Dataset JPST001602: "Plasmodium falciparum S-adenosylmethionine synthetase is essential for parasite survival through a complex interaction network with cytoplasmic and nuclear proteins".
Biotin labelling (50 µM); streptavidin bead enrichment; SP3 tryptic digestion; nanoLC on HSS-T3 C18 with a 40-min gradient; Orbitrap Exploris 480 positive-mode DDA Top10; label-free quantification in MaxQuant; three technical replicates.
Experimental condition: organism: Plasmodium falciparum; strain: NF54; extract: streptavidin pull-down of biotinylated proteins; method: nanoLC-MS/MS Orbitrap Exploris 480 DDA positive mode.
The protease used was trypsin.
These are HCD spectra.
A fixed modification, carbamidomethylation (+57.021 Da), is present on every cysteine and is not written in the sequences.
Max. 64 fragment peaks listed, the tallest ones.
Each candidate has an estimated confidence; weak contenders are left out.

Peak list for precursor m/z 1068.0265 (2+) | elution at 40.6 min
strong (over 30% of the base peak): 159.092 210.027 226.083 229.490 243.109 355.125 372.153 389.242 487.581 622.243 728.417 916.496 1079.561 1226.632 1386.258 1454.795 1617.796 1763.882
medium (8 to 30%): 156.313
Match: NQEFYNLFYTSPIEIEK (0.90)
Calculated monoisotopic mass: 2134.0259 Da | Matched intensity: 59% | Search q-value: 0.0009 | Precursor neutral mass: 2134.038 Da
Peak identities:
b2: 243.109
y10: 1226.632
y6: 728.417
y9: 1079.561
b2-NH3: 226.083
b3-NH3: 355.125
y14: 1763.882
b3: 372.153
y8: 916.496
y3: 389.242